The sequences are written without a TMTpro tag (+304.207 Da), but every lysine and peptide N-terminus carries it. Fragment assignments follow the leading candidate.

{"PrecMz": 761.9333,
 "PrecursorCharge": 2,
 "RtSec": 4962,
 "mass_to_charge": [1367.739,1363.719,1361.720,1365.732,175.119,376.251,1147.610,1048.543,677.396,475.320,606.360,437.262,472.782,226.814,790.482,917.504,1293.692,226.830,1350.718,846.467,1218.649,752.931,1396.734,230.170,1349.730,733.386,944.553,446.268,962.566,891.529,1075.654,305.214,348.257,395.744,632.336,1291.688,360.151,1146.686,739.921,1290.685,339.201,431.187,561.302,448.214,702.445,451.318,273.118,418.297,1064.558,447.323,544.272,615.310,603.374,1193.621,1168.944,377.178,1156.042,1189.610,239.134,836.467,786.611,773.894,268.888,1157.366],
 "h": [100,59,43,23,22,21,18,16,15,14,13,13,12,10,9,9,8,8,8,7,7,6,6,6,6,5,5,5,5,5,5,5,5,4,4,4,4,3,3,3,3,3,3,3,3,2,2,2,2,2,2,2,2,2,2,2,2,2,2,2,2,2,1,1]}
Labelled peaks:
  175.119 y1+ +R
  377.178 y3+ +SD
  448.214 y4+ +A
  561.302 y5+ +L
  632.336 y6+ +A
  733.386 y7+ +T
  846.467 y8+ +L
  917.504 y9+ +A
  1048.543 y10+ +M
  1147.610 y11+ +V
  376.251 b1+ +A
  475.320 b2+ +V
  606.360 b3+ +M
  677.396 b4+ +A
  790.482 b5+ +L
  891.529 b6+ +T
  962.566 b7+ +A
  1075.654 b8+ +L
  1146.686 b9+ +A
  273.118 y2-NH3+
  360.151 y3-NH3+
  431.187 y4-NH3+
  544.272 y5-NH3+
  615.310 y6-NH3+
  944.553 b7-H2O+
  348.257 a1+
  447.323 a2+
  752.931 precursor-H2O++
  305.214 tag ion
Possible peptides:
1. AVMALTALASDR, probability 99%
Modifications: only the fixed ones | Molecular formula: C59[13C]7H116N16[15N]2O20S | Mass error: +0.7 ppm | Matched intensity: 38% | Backbone bonds with an ion: 10 of 11 | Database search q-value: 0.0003 | Measured neutral mass: 1521.852 Da | Residues the ladder does not order: S10-D11

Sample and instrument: Digestion was done with trypsin. What were the spectra measured on? Orbitrap Fusion Lumos.